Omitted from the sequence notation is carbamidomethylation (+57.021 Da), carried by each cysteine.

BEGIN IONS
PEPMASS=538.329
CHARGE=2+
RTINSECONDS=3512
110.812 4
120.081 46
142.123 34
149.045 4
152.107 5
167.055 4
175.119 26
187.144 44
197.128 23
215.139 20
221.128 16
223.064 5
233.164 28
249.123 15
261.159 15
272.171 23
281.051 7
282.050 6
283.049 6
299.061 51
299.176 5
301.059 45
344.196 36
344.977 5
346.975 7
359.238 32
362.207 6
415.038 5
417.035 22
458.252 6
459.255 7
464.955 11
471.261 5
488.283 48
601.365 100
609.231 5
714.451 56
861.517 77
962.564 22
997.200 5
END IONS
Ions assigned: 601.365 y5, 861.517 y7, 714.451 y6, 488.283 y4, 120.081 F immonium, 187.144 a2, 344.196 b3-H2O, 359.238 y3, 233.164 int(FL-CO), 175.119 y1, 197.128 b2-H2O, 962.564 y8, 215.139 b2, 221.128 int(TF-CO), 261.159 int(FL), 249.123 int(TF), 362.207 b3, 471.261 y4-NH3
Hits:
#1 ITFLLQ[Deamidated]AIR - near certain, 99%
Elemental formula: C51H86N12O13 | Calculated monoisotopic mass: 1074.6437 Da | Explained intensity: 69% | Backbone bonds with an ion: 7 of 8 | Taxon: Homo sapiens | Order not fixed by the main ion series: A7-I8

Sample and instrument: This sample is of Homo sapiens origin. The digest was prepared with trypsin. Precursors were fragmented using HCD.